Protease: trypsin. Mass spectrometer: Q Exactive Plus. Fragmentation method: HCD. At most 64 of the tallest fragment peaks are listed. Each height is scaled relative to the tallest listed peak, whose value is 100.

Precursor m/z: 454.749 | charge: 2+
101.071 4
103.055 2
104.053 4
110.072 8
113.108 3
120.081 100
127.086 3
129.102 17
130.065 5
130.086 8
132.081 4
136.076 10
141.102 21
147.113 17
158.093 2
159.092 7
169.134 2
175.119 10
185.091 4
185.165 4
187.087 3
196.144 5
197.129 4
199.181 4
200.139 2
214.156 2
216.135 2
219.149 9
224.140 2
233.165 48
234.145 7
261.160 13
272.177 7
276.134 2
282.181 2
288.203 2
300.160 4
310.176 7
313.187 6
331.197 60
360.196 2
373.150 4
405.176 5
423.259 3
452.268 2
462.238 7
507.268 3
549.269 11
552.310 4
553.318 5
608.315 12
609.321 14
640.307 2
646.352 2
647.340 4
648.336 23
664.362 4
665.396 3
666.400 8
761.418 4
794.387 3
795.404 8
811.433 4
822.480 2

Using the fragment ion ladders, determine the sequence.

Precursor record: m/z 454.749 | charge 2+ | neutral mass 907.483 Da.

Start at 19.018 (water plus a proton) and follow the y series from the C-terminus:
y1 147.113: +128.095 = K
y2 234.145: +87.032 = S
y3 331.197: +97.052 = P
y4 462.238: +131.041 = M
y5 549.269: +87.031 = S
y6 648.336: +99.067 = V
y7 761.418: +113.082 = L/I
Beyond the last y ion, up to the whole peptide (MH+): 147.07 = F

The match is the peptide FLVSMPSK. Its calculated mass is 907.484 Da. Caveat: nothing in these steps tells L from I.

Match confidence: confident, 99%
What each peak is:
immonium M	104.053
immonium F	120.081
y_1-H2O	129.102
y_1-NH3	130.086
y_1	147.113
int. PS	185.091
y_2-H2O	216.135
a_2	233.165
y_2	234.145
b_2	261.160
y_3-H2O	313.187
y_3	331.197
y_4	462.238
y_5	549.269
y_6	648.336
y_7	761.418